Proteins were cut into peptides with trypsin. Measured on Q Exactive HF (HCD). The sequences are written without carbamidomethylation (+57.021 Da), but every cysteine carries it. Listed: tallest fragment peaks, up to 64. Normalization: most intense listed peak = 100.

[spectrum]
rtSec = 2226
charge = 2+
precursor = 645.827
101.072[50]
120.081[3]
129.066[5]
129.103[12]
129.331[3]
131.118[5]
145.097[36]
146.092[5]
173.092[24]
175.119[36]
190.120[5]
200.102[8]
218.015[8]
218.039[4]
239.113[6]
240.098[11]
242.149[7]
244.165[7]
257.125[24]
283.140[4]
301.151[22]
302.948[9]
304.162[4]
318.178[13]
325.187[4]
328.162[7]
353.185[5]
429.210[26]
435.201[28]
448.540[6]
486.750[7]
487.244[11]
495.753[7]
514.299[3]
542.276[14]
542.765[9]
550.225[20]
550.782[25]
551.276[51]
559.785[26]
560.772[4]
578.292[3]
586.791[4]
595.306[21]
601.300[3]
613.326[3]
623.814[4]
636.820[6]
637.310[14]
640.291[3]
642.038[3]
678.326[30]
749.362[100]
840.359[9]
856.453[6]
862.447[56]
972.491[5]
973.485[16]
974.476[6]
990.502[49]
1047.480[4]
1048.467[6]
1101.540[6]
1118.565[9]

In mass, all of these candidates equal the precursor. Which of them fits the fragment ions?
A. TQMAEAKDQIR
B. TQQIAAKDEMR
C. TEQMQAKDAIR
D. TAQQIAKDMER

Best fit: D

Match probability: 0.99
What each peak is:
imm Q 101.072
a2 145.097
b2 173.092
y1 175.119
internal-AQ 200.102
internal-QI 242.149
internal-QQ 257.125
b3-H2O 283.140
b3 301.151
y2 304.162
internal-AQQ 328.162
b4 429.210
y3 435.201
y8-H2O 2+ 486.750
y8-NH3 2+ 487.244
y8 2+ 495.753
y4 550.225
y9-H2O 2+ 550.782
y9-NH3 2+ 551.276
y9 2+ 559.785
y10-NH3 2+ 586.791
y10 2+ 595.306
b6 613.326
precursor-H2O 2+ 636.820
precursor-NH3 2+ 637.310
y5 678.326
y6 749.362
b8 856.453
y7 862.447
y8-H2O 972.491
y8-NH3 973.485
y8 990.502
y9-NH3 1101.540
y9 1118.565